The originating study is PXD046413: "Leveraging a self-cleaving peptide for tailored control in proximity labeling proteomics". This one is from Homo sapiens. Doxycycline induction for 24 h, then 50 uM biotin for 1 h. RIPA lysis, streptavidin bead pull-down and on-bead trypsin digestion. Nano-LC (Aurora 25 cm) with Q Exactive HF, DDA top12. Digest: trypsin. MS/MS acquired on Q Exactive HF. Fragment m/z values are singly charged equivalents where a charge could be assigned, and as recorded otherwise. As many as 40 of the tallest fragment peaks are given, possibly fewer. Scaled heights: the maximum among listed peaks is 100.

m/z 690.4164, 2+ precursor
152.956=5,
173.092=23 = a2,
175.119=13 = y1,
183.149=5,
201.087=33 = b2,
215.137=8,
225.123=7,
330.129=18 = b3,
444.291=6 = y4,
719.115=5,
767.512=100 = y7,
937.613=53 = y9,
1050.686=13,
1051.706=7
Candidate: AEELGLPILGVLR
Posterior probability: 99%
Runners-up: nothing close
Error: -0.1 ppm
Backbone bonds with an ion: 6 of 12
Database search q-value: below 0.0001
Protein match: 3-ketoacyl-CoA thiolase, peroxisomal (ACAA1, P09110)
Residues: 293-305
Species: Homo sapiens
Precursor neutral mass: 1378.818 Da
Residues whose order the peaks leave open: A1-E2, G5-L6, P7-L9, G10-L12